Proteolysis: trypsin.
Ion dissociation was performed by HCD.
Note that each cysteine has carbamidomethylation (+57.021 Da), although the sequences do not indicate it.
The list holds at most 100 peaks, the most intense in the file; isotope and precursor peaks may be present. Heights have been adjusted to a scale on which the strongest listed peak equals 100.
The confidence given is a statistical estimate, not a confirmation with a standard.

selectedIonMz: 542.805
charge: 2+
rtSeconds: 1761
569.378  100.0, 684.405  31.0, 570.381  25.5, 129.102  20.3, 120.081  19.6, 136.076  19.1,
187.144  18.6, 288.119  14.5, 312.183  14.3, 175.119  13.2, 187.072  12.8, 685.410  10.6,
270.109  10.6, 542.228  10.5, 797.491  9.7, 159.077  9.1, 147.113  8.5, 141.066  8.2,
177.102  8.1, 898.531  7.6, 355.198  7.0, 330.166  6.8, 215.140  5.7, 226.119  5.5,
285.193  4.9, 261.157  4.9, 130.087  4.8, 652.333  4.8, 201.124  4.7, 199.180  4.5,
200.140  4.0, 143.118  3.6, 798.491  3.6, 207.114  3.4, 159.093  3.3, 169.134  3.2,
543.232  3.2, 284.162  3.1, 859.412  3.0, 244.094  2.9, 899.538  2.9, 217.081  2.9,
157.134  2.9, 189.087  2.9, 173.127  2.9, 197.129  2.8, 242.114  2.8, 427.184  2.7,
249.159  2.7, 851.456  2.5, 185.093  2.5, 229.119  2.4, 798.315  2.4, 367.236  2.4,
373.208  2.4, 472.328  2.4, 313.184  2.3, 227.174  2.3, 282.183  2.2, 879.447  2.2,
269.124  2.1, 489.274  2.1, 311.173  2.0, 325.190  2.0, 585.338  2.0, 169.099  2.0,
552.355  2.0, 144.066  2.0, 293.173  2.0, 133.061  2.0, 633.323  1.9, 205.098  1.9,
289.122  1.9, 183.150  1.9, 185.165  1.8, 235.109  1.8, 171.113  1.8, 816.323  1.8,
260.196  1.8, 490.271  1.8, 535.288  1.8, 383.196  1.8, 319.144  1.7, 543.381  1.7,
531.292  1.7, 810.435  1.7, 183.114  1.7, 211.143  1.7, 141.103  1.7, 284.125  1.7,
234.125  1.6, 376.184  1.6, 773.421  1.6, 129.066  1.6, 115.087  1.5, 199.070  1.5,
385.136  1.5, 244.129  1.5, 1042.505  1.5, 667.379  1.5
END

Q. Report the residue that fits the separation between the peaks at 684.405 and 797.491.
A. A gap of 113.086 fits leucine or isoleucine (L/I), residue mass 113.084.

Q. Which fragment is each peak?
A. 141.10 PA-28 internal; 159.08 a2; 169.10 PA internal; 175.12 y1; 187.07 b2; 187.14 TL-28 internal; 189.09 DT-28 internal; 197.13 TL-18 internal; 199.07 DT-18 internal; 199.18 LL-28 internal; 201.12 LD-28 internal; 215.14 TL internal; 217.08 DT internal; 227.17 LL internal; 229.12 LD internal; 270.11 b3-18; 282.18 PAL internal; 284.13 DPA internal; 285.19 y5^2+; 288.12 b3; 289.12 b3 isotope; 330.17 DTL internal; 383.20 b4-18; 472.33 y4; 552.36 y5-17; 569.38 y5; 570.38 y5 isotope; 667.38 y6-17; 684.41 y6; 685.41 y6 isotope; 797.49 y7; 798.49 y7 isotope; 898.53 y8; 899.54 y8 isotope

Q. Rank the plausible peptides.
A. ADTLDPALLR (99%)

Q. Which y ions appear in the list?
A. y1, y4, y5, y6, y7 and y8.

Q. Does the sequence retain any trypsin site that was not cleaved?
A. No missed cleavages.

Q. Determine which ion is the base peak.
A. The signal at m/z 569.378 is annotated y5: the last 5 residues (PALLR), charge 1+.

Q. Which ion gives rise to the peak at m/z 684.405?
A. m/z 684.405 is labelled y6, which refers to the last 6 residues (DPALLR), charge 1+.